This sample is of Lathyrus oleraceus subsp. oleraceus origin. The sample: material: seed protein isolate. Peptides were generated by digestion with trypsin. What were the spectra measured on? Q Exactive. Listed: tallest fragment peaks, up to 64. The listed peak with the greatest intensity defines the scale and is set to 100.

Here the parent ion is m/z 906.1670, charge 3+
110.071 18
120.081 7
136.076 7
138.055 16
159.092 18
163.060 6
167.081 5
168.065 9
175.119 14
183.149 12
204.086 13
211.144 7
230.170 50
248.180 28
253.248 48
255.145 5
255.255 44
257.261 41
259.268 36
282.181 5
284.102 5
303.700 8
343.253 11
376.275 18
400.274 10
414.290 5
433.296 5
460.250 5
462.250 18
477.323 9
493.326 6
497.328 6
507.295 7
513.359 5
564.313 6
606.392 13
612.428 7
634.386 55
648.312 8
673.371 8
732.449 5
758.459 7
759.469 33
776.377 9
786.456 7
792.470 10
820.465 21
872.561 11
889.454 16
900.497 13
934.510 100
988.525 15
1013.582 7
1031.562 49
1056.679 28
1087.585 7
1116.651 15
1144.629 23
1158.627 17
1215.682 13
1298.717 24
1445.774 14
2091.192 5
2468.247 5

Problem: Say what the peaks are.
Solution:
* 175.119 = y_1 +R
* 462.250 = y_4 +GMV
* 648.312 = y_6 +GE
* 776.377 = y_7 +Q
* 889.454 = y_8 +L
* 988.525 = y_9 +V
* 1087.585 = y_10 +V
* 1158.627 = y_11 +A
* 343.253 = b_1 +(+229.16)-L
* 400.274 = b_2 +G
* 497.328 = b_3 +P
* 634.386 = b_4 +H
* 820.465 = b_5 +W
* 934.510 = b_6 +N
* 1031.562 = b_7 +P
* 1215.682 = b_9 +LA
* 1445.774 = b_11 +TE
* 564.313 = b_8-NH3^2+
* 1298.717 = b_10-H2O
* 606.392 = a_4
* 792.470 = a_5
* 900.497 = parent-NH3^3+
* 183.149 = int PL-CO
* 211.144 = int PL
* 282.181 = int PLA
* 110.071 = imm H
* 159.092 = imm W
* 230.170 = tag ion

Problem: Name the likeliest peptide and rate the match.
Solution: (+229.16)-LGPHWNPLATEIAVVLQGEGMVR [99%]